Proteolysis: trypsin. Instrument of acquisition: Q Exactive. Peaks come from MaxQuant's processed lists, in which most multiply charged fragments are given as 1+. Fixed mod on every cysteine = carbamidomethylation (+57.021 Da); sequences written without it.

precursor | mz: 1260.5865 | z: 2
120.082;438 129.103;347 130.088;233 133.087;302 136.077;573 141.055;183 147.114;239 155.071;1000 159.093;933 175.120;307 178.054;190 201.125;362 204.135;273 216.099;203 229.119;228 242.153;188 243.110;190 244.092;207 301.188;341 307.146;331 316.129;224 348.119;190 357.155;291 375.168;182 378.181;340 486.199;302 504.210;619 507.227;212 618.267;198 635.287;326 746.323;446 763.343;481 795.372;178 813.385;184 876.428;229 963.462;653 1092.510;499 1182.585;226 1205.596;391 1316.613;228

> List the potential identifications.
- TSWELQDAQQQLESLQQEACK	high

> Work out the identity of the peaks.
  129.103 y1-H2O
  130.088 y1-NH3
  147.114 y1
  159.093 imm. W
  201.125 internal SL
  216.099 internal QD-CO
  242.153 internal LQ
  244.092 internal QD
  307.146 y2
  316.129 internal WE
  357.155 b3-H2O
  375.168 b3
  378.181 y3
  486.199 b4-H2O
  504.210 b4
  507.227 y4
  618.267 y5-NH3
  635.287 y5
  746.323 y6-NH3
  763.343 y6
  876.428 y7
  963.462 y8
  1092.510 y9
  1205.596 y10
  1316.613 y11-NH3